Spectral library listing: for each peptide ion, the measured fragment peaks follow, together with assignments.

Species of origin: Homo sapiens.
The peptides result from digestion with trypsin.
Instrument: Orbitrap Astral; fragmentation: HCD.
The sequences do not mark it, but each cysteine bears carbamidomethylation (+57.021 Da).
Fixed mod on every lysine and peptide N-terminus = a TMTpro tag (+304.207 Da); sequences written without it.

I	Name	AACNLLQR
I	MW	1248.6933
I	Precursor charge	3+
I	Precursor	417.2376
447.29, Intensität 100 = b2
376.25, Intensität 96 = b1
721.36, Intensität 49 = b4
175.12, Intensität 47 = y1
303.18, Intensität 38 = y2
643.38, Intensität 37 = y5
625.35, Intensität 34 = precursor++
607.32, Intensität 24 = b3
529.35, Intensität 23 = y4
286.15, Intensität 18 = y2-NH3
464.31, Intensität 16
516.31, Intensität 16
399.23, Intensität 16 = y3-NH3
348.25, Intensität 15 = a1
269.12, Intensität 15
116.02, Intensität 14
305.21, Intensität 13 = cleaved tag
419.29, Intensität 11 = a2
683.50, Intensität 11
275.08, Intensität 10 = int. CN
382.21, Intensität 10
622.43, Intensität 9
552.94, Intensität 9
565.31, Intensität 9
748.94, Intensität 8
293.17, Intensität 8
509.34, Intensität 8
213.11, Intensität 8
268.14, Intensität 8
285.17, Intensität 7 = y2-H2O
252.13, Intensität 7
343.14, Intensität 7
381.22, Intensität 7
208.63, Intensität 6 = y3++
656.91, Intensität 6
508.34, Intensität 6
116.07, Intensität 6
242.15, Intensität 6 = int. LQ
212.10, Intensität 6
834.45, Intensität 6 = b5
Match confidence: 0.99

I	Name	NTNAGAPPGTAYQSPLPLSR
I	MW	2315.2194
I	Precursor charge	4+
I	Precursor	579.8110
682.42, Intensität 100 = y6
833.44, Intensität 97 = b6
472.29, Intensität 80 = y4
769.46, Intensität 72 = y7
353.19, Intensität 70
136.08, Intensität 67 = immonium Y
742.40, Intensität 62 = y14++
762.41, Intensität 37 = b5
317.68, Intensität 32
1003.60, Intensität 31
634.35, Intensität 29 = b3
802.37, Intensität 28
419.26, Intensität 27 = b1
998.57, Intensität 26
175.12, Intensität 25 = y1
424.22, Intensität 24 = int. PPGTA
520.30, Intensität 24 = b2
705.38, Intensität 24 = b4
997.58, Intensität 23
587.28, Intensität 22 = int. PPGTAY
455.26, Intensität 21 = y4-NH3
381.71, Intensität 19
309.16, Intensität 18
335.17, Intensität 18
805.44, Intensität 18 = a6
305.22, Intensität 18
321.68, Intensität 17
502.29, Intensität 17 = b2-H2O
238.12, Intensität 16 = int. PGT-H2O
745.38, Intensität 16 = b5-NH3
308.67, Intensität 16
256.13, Intensität 15 = int. PGT
715.34, Intensität 15
897.51, Intensität 15 = y8
359.20, Intensität 14
330.69, Intensität 14
183.15, Intensität 14
1060.58, Intensität 14 = y9
1000.60, Intensität 14
559.28, Intensität 14
Match confidence: 0.99

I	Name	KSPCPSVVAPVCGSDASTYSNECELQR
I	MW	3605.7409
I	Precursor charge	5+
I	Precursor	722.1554
682.89, Intensität 100 = b7++
541.32, Intensität 95 = b4++
624.35, Intensität 78 = b6-H2O++
767.95, Intensität 76 = b9++
732.43, Intensität 68 = b8++
633.36, Intensität 54 = b6++
668.90, Intensität 44
136.08, Intensität 43 = immonium Y
682.39, Intensität 35
673.89, Intensität 34 = b7-H2O++
169.13, Intensität 34
1035.45, Intensität 34 = y8
705.33, Intensität 33 = y5
491.15, Intensität 28 = int. SNEC
540.82, Intensität 25
619.36, Intensität 25
175.12, Intensität 24 = y1
948.42, Intensität 24 = y7
616.24, Intensität 24 = int. PVCGSD
1036.93, Intensität 23 = y18++
416.26, Intensität 23 = y3
303.18, Intensität 22 = y2
623.86, Intensität 21
1242.46, Intensität 20
167.08, Intensität 19
495.82, Intensität 18
451.32, Intensität 17
361.21, Intensität 16
1198.51, Intensität 16 = y9
688.30, Intensität 16 = y5-NH3
412.78, Intensität 15 = b2++
767.44, Intensität 15
545.30, Intensität 15 = y4
938.87, Intensität 14 = y16++
704.43, Intensität 14
420.12, Intensität 14 = int. CGSD
416.57, Intensität 14
331.12, Intensität 13 = int. SNE
747.74, Intensität 12
323.22, Intensität 12
Match confidence: 0.99

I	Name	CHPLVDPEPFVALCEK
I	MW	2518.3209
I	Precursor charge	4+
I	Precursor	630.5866
626.82, Intensität 100 = b8++
120.08, Intensität 77 = immonium F
136.08, Intensität 73
580.36, Intensität 51 = y2
513.77, Intensität 42 = b6++
1026.54, Intensität 42 = b6
748.88, Intensität 41 = b10++
675.34, Intensität 39 = b9++
705.39, Intensität 35
451.32, Intensität 34 = y1
707.39, Intensität 33
740.39, Intensität 30 = y3
602.30, Intensität 28 = b2
592.34, Intensität 25
626.08, Intensität 23 = precursor-H2O++++
517.37, Intensität 22
911.51, Intensität 22 = b5
562.29, Intensität 22 = b7++
427.74, Intensität 21
983.51, Intensität 19
647.55, Intensität 19
427.23, Intensität 17
456.26, Intensität 17 = b5++
227.10, Intensität 17 = int. PE
591.34, Intensität 17
982.50, Intensität 17
761.19, Intensität 17
924.51, Intensität 15 = y5
217.13, Intensität 14
734.88, Intensität 13
852.45, Intensität 13
689.36, Intensität 13
513.27, Intensität 12
324.15, Intensität 12 = int. PEP
730.84, Intensität 12
680.89, Intensität 12
647.66, Intensität 11
1146.57, Intensität 11
175.12, Intensität 10
376.26, Intensität 10
Match confidence: 0.99

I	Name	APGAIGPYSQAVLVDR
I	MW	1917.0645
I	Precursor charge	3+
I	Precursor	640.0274
601.36, Intensität 100 = b4
376.25, Intensität 63 = b1
887.49, Intensität 40 = y8
175.12, Intensität 33 = y1
771.47, Intensität 30 = b6
672.40, Intensität 29 = y6
714.45, Intensität 29 = b5
233.13, Intensität 27 = int. PY-CO
155.08, Intensität 23 = int. PG
1050.56, Intensität 22 = y9
530.33, Intensität 22 = b3
502.30, Intensität 21 = y4
800.46, Intensität 17 = y7
1147.61, Intensität 16 = y10
573.37, Intensität 16 = a4
290.15, Intensität 16 = y2
1204.63, Intensität 15 = y11
659.36, Intensität 13 = y12++
136.08, Intensität 8 = immonium Y
261.12, Intensität 8 = int. PY
389.21, Intensität 7 = y3
216.10, Intensität 6 = int. SQ
348.26, Intensität 6 = a1
783.44, Intensität 5 = y7-NH3
375.25, Intensität 5
305.22, Intensität 5 = cleaved tag
287.14, Intensität 4 = int. SQA
318.14, Intensität 4 = int. GPY
600.36, Intensität 4
686.45, Intensität 4 = a5
405.18, Intensität 4 = int. GPYS
213.16, Intensität 4 = int. VL
602.82, Intensität 3 = y11++
273.12, Intensität 3 = y2-NH3
301.19, Intensität 3 = y5++
330.14, Intensität 3
112.09, Intensität 3 = immonium R-NH3
284.20, Intensität 3 = int. AVL
386.24, Intensität 3
485.27, Intensität 3 = y4-NH3
Match confidence: 0.99